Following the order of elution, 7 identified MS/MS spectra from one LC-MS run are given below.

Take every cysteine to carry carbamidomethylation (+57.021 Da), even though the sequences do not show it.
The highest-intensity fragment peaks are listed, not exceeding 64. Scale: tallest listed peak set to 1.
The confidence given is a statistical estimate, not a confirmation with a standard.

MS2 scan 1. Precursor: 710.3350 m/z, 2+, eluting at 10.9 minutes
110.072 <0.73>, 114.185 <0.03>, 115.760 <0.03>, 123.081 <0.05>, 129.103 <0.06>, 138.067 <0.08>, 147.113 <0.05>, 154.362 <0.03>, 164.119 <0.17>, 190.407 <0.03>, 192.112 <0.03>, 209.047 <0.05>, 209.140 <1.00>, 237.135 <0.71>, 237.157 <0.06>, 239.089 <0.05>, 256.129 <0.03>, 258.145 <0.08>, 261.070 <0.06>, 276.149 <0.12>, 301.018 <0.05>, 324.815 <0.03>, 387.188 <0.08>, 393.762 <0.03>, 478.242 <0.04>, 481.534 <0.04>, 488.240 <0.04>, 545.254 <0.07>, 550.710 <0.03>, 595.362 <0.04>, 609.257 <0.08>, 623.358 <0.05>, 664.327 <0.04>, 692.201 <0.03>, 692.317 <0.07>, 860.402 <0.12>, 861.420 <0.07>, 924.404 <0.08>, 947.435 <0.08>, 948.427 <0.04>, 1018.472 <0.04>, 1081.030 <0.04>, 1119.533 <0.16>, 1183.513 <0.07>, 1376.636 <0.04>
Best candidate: HVTASPAFGM(ox)EEK (prob. 90%)
Fragment assignments: 110.072: imm. H, 129.103: y1-H2O, 147.113: y1, 209.140: a2, 237.135: b2, 256.129: internal ASP, 258.145: y2-H2O, 387.188: y3-H2O, 478.242: b5-H2O, 545.254: y5-CH4SO, 609.257: y5, 924.404: y8, 1119.533: y11-CH4SO, 1183.513: y11

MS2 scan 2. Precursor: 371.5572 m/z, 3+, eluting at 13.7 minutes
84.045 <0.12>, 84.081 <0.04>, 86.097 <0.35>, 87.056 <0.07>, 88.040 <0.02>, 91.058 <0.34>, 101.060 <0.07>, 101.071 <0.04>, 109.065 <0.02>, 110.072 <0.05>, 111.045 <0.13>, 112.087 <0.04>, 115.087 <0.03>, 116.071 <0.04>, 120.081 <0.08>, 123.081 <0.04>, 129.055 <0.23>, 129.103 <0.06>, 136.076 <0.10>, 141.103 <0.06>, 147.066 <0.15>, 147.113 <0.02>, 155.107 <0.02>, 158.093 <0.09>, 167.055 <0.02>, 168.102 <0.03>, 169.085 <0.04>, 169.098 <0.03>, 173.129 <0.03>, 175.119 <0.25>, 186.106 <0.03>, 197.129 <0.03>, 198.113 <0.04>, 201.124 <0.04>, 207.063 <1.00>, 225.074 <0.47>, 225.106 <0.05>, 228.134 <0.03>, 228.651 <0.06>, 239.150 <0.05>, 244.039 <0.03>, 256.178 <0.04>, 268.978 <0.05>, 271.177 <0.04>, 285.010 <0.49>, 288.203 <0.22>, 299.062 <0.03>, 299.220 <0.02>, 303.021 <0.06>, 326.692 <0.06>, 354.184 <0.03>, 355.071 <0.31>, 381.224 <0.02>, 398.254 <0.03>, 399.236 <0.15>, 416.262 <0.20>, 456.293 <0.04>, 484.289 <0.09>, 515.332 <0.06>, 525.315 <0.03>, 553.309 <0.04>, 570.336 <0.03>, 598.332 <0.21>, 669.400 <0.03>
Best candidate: VRDLNVQIR (prob. 99%)
Fragment assignments: 84.045: imm. Q-NH3, 86.097: imm. L/I, 87.056: imm. N, 88.040: imm. D, 101.071: imm. Q, 112.087: imm. R-NH3, 120.081: b2-NH3++, 158.093: y1-NH3, 175.119: y1, 186.106: b3++, 239.150: b2-NH3, 256.178: b2, 271.177: y2-NH3, 288.203: y2, 398.254: y3-H2O, 399.236: y3-NH3, 416.262: y3, 456.293: a4, 484.289: b4, 515.332: y4, 570.336: a5, 598.332: b5

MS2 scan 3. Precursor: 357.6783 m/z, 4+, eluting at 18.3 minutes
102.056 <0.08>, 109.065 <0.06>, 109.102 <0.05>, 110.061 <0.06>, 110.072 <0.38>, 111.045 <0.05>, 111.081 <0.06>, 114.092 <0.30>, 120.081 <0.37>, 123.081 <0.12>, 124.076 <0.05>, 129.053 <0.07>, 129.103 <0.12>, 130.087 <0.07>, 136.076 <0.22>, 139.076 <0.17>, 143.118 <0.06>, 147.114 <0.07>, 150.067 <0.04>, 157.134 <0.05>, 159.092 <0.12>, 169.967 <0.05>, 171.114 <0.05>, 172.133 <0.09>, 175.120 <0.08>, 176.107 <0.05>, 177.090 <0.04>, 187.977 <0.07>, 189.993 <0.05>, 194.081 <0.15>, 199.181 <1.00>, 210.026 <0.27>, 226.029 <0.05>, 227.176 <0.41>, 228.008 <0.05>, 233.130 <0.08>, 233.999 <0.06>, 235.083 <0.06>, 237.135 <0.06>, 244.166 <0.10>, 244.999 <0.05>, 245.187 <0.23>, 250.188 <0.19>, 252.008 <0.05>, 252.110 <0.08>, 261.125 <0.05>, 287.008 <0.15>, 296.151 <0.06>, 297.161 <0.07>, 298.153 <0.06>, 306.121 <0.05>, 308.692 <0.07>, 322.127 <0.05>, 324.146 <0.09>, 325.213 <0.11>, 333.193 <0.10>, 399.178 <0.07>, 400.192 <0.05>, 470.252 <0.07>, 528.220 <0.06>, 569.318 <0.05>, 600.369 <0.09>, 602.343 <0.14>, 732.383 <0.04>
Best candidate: ANHFEPYVHWK (prob. 99%)
Fragment assignments: 102.056: imm. E, 110.072: imm. H, 120.081: imm. F, 129.103: y1-H2O, 130.087: y1-NH3, 136.076: imm. Y, 147.114: y1, 159.092: imm. W, 306.121: b3-NH3, 333.193: y2, 399.178: internal NHF, 470.252: y3, 528.220: internal NHFE, 569.318: y4, 732.383: y5

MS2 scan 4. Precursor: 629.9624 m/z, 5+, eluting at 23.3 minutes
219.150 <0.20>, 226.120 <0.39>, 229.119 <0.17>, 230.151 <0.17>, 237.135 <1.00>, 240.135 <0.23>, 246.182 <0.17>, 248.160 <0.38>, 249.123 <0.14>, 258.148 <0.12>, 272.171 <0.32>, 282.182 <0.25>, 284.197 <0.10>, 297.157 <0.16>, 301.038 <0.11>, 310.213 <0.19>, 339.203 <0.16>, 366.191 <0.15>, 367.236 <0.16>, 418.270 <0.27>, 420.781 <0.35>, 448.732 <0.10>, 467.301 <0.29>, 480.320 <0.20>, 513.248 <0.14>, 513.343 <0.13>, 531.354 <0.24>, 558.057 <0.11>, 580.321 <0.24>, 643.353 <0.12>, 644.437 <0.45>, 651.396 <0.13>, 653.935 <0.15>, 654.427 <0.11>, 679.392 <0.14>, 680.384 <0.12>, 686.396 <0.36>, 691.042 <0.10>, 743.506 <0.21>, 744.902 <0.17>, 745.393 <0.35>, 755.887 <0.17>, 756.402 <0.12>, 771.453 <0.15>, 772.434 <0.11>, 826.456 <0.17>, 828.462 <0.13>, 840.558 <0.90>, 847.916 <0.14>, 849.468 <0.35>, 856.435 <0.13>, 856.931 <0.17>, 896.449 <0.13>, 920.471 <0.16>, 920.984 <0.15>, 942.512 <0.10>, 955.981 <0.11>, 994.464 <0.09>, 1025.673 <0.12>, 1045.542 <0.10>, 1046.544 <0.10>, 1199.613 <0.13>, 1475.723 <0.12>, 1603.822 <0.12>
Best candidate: HVFEKENERVLESGGKPALGKPVLLGITK (prob. 90%)
Fragment assignments: 230.151: y2-H2O, 237.135: b2, 240.135: internal EK-H2O, 248.160: y2, 258.148: internal EK, 282.182: internal PAL, 284.197: internal LLG, 310.213: internal PVL, 339.203: internal PALG, 366.191: b3-H2O, 418.270: y4, 420.781: y8++, 467.301: internal PALGK, 480.320: internal PVLLG, 513.248: b4, 513.343: y10++, 531.354: y5, 644.437: y6, 653.935: y13++, 743.506: y7, 755.887: b12++, 840.558: y8, 847.916: b15-NH3++, 856.435: b15++, 856.931: b15++ isotope, 920.471: b16++, 1025.673: y10

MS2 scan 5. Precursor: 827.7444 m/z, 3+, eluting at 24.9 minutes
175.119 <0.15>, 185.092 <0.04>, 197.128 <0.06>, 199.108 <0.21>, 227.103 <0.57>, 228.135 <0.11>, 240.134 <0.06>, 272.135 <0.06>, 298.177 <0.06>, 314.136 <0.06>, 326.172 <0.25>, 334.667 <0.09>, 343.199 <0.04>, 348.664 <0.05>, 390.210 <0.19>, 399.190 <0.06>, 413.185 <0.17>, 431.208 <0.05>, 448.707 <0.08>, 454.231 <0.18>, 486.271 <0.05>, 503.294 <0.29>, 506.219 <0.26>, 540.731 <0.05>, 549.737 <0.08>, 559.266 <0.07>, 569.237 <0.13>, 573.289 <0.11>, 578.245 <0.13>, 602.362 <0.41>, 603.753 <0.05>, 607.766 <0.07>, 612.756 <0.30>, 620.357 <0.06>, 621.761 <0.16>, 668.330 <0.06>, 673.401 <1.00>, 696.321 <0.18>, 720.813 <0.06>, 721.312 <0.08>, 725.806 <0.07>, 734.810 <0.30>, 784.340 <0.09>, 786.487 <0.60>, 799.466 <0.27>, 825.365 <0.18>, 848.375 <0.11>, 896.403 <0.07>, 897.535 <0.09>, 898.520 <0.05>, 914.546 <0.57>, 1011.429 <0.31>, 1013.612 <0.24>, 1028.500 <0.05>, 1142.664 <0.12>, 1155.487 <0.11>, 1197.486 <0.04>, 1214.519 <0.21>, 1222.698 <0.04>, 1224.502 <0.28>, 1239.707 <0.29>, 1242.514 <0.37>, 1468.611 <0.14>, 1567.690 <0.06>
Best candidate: (pyro)-QYRQHEADSGSPEVQIAVLTNR (prob. 99%)
Fragment assignments: 175.119: y1, 185.092: internal SP, 199.108: internal PE-CO, 227.103: internal PE, 228.135: internal VQ, 272.135: y2-NH3, 314.136: internal SPE, 326.172: internal PEV, 348.664: b5++, 390.210: y3, 413.185: b6++, 431.208: b3, 448.707: b7++, 454.231: internal PEVQ, 486.271: y4-NH3, 503.294: y4, 506.219: b8++, 540.731: b9-H2O++, 549.737: b9++, 559.266: b4, 569.237: b10-H2O++, 578.245: b10++, 602.362: y5, 612.756: b11-H2O++, 620.357: y11++, 621.761: b11++, 668.330: a5, 673.401: y6, 696.321: b5, 725.806: b13-H2O++, 734.810: b13++, 784.340: b14++, 786.487: y7, 825.365: b6, 848.375: b15++, 896.403: b7, 914.546: y8, 1011.429: b8, 1013.612: y9, 1142.664: y10, 1155.487: b10, 1214.519: a11, 1224.502: b11-H2O, 1239.707: y11, 1242.514: b11, 1468.611: b13, 1567.690: b14

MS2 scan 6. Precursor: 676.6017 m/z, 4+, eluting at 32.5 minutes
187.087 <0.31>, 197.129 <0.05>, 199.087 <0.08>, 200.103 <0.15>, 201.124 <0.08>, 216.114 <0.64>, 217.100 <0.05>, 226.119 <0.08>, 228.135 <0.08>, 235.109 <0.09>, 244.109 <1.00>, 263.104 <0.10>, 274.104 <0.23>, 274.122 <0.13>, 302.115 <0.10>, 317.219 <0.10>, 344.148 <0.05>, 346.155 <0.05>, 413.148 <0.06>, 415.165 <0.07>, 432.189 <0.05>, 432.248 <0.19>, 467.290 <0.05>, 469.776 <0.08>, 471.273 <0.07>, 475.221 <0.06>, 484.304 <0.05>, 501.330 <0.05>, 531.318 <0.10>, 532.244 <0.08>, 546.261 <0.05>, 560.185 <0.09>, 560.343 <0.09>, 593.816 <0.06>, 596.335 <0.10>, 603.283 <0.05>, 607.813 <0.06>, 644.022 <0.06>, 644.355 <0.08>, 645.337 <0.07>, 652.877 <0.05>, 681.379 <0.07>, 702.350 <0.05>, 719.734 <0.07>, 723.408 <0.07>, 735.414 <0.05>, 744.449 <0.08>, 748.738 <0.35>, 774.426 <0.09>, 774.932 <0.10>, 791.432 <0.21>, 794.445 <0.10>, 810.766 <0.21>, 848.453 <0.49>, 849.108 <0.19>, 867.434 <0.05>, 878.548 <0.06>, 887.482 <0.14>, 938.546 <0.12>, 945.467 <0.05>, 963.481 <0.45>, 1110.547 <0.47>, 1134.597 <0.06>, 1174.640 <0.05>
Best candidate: SADWSQVRPEWGLSGNTAFIIGRR (prob. 99%)
Fragment assignments: 274.104: b3, 467.290: y8++, 484.304: y4-NH3, 501.330: y4, 596.335: y11++, 644.022: y17+++, 644.355: y12-NH3++, 652.877: y12++, 681.379: y13++, 719.734: y19+++, 744.449: y6-NH3, 748.738: y20+++, 774.426: y14++, 774.932: y14++ isotope, 810.766: y21+++, 849.108: y22+++, 887.482: y16++, 1174.640: y11-NH3

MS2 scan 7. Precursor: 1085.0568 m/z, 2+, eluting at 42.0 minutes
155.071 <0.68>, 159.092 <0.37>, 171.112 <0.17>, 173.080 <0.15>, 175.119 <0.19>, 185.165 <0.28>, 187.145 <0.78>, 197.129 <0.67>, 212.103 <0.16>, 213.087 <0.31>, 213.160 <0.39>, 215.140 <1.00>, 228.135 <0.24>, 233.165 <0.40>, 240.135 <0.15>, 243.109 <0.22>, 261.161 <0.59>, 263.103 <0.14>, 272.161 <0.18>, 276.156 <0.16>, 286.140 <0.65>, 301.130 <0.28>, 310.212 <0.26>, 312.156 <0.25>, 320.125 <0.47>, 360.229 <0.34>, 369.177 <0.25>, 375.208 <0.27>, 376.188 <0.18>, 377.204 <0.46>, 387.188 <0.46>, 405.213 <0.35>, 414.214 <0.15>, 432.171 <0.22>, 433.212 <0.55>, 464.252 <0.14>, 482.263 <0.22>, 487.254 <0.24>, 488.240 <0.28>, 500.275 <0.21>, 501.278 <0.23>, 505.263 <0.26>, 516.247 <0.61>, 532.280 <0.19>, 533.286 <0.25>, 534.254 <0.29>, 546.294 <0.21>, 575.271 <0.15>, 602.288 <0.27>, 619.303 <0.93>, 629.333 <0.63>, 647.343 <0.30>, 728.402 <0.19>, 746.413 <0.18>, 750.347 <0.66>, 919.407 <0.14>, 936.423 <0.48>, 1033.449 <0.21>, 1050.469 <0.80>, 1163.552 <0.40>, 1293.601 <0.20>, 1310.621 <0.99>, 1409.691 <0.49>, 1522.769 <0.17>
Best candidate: ITLGDFLVFINWMNQTEK (prob. 99%)
Fragment assignments: 159.092: imm. W, 171.112: internal LG, 185.165: internal LV-CO, 187.145: a2, 197.129: b2-H2O, 213.160: internal LV, 215.140: b2, 228.135: internal IN, 233.165: internal FL-CO, 243.109: internal NQ, 261.161: internal FL, 263.103: internal DF, 272.161: internal TLG, 276.156: y2, 286.140: internal LGD, 301.130: internal NW, 310.212: b3-H2O, 320.125: internal GDF, 360.229: internal FLV, 376.188: internal DFL, 377.204: y3, 387.188: internal TLGD, 414.214: internal INW, 432.171: internal NWM, 433.212: internal LGDF, 482.263: b5-H2O, 487.254: y4-H2O, 488.240: y4-NH3, 500.275: b5, 505.263: y4, 619.303: y5, 629.333: b6-H2O, 647.343: b6, 750.347: y6, 919.407: y7-NH3, 936.423: y7, 1033.449: y8-NH3, 1050.469: y8, 1163.552: y9, 1293.601: y10-NH3, 1310.621: y10, 1409.691: y11, 1522.769: y12

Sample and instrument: The biological source of the sample is Nitrospira moscoviensis. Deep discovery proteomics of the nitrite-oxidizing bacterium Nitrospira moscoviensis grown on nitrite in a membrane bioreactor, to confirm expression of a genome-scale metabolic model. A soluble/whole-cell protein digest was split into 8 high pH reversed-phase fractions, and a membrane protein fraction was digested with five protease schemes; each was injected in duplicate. Recorded for this sample: strain: M-1; genome: NZ_CP011801.1; material: cells; medium: NOB mineral salts medium with nitrite; setting: membrane bioreactor, steady state; extract: membrane protein fraction (DDM solubilised). Digestion of the proteins employed trypsin. The mass spectrometer used for acquisition was Q Exactive.